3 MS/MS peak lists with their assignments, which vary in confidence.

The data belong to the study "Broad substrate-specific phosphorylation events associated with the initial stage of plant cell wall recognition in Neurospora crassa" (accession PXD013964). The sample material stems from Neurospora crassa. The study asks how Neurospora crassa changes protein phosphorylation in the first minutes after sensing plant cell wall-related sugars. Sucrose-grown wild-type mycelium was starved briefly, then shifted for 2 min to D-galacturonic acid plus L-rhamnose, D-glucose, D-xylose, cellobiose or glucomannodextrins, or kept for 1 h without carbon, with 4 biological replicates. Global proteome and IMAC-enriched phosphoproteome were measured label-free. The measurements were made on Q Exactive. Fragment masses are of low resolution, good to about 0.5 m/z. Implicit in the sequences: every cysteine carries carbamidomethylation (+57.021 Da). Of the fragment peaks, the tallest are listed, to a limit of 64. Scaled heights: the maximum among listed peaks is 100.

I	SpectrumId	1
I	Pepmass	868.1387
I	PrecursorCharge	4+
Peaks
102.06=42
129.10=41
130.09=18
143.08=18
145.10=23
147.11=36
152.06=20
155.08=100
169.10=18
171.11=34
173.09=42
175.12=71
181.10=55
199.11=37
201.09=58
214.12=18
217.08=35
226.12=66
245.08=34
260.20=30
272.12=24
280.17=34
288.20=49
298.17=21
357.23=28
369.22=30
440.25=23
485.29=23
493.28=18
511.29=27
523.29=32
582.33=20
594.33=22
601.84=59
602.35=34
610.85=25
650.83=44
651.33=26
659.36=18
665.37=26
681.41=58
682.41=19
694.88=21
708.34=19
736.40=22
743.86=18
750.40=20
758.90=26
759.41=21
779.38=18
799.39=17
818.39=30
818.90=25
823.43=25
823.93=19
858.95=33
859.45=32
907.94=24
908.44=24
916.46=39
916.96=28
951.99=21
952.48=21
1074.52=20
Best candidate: no peptide assigned

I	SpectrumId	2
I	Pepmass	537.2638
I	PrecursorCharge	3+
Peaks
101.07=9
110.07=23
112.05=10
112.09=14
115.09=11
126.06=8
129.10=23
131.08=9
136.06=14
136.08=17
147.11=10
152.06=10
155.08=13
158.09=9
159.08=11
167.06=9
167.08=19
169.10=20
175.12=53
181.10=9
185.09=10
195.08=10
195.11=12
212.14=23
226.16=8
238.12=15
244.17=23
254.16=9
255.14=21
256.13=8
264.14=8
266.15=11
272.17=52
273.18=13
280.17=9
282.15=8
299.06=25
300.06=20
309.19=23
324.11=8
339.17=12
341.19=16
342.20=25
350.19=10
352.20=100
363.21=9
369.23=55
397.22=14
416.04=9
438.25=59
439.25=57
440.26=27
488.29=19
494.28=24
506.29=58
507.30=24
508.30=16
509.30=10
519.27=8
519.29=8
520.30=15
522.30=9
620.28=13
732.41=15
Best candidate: S(ph)PSKVPLSVPVS(ph)PR
Assignment confidence: 0.45
Not ruled out: SPSKVPLS(ph)VPVS(ph)PR (confidence 0.35); SPS(ph)KVPLSVPVS(ph)PR (confidence 0.15)
Peak annotations (first sequence): 175.12 -> y1, 272.17 -> y2, 352.20 -> b3, 341.19 -> y3-98, 520.30 -> y4-18, 167.08 -> b2-98, 324.11 -> a3, 254.16 -> b3-98 or y2-18, 488.29 -> b9^2+ or b10-98^2+

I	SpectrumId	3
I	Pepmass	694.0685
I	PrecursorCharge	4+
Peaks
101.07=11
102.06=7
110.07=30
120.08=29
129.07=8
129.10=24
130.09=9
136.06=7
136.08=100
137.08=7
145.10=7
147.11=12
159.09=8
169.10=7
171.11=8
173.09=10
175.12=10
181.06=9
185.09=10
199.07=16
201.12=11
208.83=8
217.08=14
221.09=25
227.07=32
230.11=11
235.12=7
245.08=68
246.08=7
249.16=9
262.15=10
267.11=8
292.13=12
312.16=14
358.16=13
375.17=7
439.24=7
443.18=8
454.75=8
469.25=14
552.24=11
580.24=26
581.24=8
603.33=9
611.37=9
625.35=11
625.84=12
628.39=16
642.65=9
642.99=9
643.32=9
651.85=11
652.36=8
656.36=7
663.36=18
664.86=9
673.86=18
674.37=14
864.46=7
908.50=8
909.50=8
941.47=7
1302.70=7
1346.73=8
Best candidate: EDIYGATPTDEHPPPFPPRPTSS(ph)GK
Assignment confidence: 0.65
Not ruled out: EDIYGATPTDEHPPPFPPRPTS(ph)SGK (confidence 0.25); EDIYGATPTDEHPPPFPPRPT(ph)SSGK (confidence 0.05)
Peak annotations (first sequence): 147.11 -> y1, 656.36 -> y6, 674.37 -> y12^2+, 643.32 -> y17^3+, 245.08 -> b2, 358.16 -> b3, 129.10 -> y1-18, 908.50 -> y9-98, 454.75 -> y9-98^2+, 625.35 -> y12-98^2+, 1346.73 -> y13-98, 864.46 -> y16-98^2+, 227.07 -> b2-18, 217.08 -> a2, 110.07 -> imm(H), 120.08 -> imm(F), 136.08 -> imm(Y)